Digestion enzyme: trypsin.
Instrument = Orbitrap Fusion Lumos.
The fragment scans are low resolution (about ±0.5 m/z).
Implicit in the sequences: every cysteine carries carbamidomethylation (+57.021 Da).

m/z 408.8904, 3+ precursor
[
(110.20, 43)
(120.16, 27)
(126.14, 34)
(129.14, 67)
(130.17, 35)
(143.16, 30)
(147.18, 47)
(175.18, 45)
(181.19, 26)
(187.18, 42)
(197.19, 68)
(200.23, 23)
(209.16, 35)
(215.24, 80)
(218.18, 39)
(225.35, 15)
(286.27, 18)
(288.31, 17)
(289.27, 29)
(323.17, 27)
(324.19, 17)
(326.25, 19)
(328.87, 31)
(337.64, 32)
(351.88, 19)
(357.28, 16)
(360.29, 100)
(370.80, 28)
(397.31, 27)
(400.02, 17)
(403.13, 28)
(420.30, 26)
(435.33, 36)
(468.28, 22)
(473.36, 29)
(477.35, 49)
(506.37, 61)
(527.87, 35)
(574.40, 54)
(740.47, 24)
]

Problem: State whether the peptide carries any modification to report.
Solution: Negative.

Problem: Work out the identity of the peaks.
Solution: 147.18 y1+ | 218.18 y2+ | 289.27 y3+ | 360.29 y4+ | 288.31 b3+ | 129.14 y1-H2O+ | 200.23 y2-H2O+ | 357.28 a4+ | 403.13 precursor-H2O+++

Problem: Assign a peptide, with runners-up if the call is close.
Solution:
1. ESAPVAAPAAAAAK - high, 99%